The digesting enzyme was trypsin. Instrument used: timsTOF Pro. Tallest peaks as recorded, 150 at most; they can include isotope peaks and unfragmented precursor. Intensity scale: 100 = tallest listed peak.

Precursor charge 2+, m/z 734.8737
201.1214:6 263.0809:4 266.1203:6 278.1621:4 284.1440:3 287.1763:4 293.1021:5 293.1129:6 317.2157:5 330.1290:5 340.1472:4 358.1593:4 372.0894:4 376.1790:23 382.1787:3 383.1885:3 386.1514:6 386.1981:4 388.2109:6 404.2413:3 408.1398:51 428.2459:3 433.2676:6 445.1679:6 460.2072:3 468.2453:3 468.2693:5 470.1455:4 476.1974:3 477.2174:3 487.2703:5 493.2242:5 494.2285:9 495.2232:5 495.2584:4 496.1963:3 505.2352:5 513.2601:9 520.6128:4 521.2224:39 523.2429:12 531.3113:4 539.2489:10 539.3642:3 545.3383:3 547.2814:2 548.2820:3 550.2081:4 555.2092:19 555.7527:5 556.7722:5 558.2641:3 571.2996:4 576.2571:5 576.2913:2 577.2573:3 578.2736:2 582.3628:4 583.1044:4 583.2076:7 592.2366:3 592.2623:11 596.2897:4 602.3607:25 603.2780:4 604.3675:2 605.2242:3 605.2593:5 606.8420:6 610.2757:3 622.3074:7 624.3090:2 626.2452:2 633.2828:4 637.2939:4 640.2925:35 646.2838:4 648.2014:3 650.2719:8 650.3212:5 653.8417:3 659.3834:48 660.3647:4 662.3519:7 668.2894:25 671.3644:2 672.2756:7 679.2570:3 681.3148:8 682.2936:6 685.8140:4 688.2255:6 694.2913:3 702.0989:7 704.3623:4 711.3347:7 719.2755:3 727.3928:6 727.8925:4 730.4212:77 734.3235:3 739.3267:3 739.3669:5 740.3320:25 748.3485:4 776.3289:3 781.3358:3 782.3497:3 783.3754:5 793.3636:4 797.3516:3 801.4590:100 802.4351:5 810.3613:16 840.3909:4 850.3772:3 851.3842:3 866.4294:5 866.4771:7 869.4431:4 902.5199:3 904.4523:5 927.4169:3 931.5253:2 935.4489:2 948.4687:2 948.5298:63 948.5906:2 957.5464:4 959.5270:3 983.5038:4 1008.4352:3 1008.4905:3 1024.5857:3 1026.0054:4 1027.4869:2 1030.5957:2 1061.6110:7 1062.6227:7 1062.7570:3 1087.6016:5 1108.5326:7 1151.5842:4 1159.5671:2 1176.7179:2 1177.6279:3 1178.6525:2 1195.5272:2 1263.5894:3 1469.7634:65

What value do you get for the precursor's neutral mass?
1467.733 Da, the result of (m/z minus 1.00728) times 2.

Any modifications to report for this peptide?
Nope.

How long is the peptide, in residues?
The peptide is 14 residues long.

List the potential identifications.
YEDLFAAGGSILGR
Conf.: 0.99

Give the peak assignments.
* 545.3383 = y5
* 602.3607 = y6
* 659.3834 = y7
* 730.4212 = y8
* 801.4590 = y9
* 948.5298 = y10
* 1061.6110 = y11
* 531.3113 = y11 2+
* 293.1129 = b2
* 408.1398 = b3
* 521.2224 = b4
* 668.2894 = b5
* 739.3267 = b6
* 810.3613 = b7
* 711.3347 = a6
* 201.1214 = int. SI
* 340.1472 = int. EDL-H2O
* 358.1593 = int. EDL
* 1062.6227 = y11 iso1